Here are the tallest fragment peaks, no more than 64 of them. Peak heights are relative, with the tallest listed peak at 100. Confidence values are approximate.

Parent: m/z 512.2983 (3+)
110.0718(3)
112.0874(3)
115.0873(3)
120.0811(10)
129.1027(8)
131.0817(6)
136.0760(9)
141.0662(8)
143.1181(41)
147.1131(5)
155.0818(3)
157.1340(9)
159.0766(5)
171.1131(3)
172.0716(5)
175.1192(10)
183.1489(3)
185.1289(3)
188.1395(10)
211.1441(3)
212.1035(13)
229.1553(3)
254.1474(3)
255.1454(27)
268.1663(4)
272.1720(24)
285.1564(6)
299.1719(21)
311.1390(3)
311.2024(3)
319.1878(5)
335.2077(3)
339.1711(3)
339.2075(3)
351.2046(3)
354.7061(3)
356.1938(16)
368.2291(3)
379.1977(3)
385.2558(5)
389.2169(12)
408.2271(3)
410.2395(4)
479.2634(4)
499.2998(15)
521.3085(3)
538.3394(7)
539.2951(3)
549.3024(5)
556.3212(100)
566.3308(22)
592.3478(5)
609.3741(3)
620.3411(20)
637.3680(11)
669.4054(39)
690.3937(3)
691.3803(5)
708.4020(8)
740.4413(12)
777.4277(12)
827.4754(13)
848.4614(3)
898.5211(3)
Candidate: [Carbamidomethyl]-LQGPLAASAIGNIPR, likely, 80%
Observed mass: 1533.873 Da
Ion assignments:
110.0718(3) (?)
112.0874(3) (immonium R-NH3)
115.0873(3) (?)
120.0811(10) (?)
129.1027(8) (?)
131.0817(6) (internal-AS-CO)
136.0760(9) (?)
141.0662(8) (internal-AS-H2O)
143.1181(41) (a1)
147.1131(5) (?)
155.0818(3) (internal-GP)
157.1340(9) (internal-LA-CO)
159.0766(5) (internal-AS)
171.1131(3) (b1)
172.0716(5) (internal-GN)
175.1192(10) (y1)
183.1489(3) (internal-PL-CO)
185.1289(3) (internal-LA)
188.1395(10) (?)
211.1441(3) (internal-PL)
212.1035(13) (?)
229.1553(3) (?)
254.1474(3) (?)
255.1454(27) (y2-NH3)
268.1663(4) (internal-GPL)
272.1720(24) (y2)
285.1564(6) (internal-IGN)
299.1719(21) (b2)
311.1390(3) (?)
311.2024(3) (?)
319.1878(5) (?)
335.2077(3) (y6++)
339.1711(3) (b3-NH3)
339.2075(3) (?)
351.2046(3) (?)
354.7061(3) (?)
356.1938(16) (b3)
368.2291(3) (y3-NH3)
379.1977(3) (?)
385.2558(5) (y3)
389.2169(12) (?)
408.2271(3) (?)
410.2395(4) (?)
479.2634(4) (?)
499.2998(15) (y4)
521.3085(3) (?)
538.3394(7) (a5)
539.2951(3) (y5-NH3)
549.3024(5) (b5-NH3)
556.3212(100) (y5)
566.3308(22) (b5)
592.3478(5) (?)
609.3741(3) (a6)
620.3411(20) (b6-NH3)
637.3680(11) (b6)
669.4054(39) (y6)
690.3937(3) (b7-H2O)
691.3803(5) (b7-NH3)
708.4020(8) (b7)
740.4413(12) (y7)
777.4277(12) (b8-H2O)
827.4754(13) (y8)
848.4614(3) (b9-H2O)
898.5211(3) (?)

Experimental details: Experimental condition: material: dried whole insect powder. For digestion, trypsin was used. Measurements were performed with Q Exactive HF as the instrument.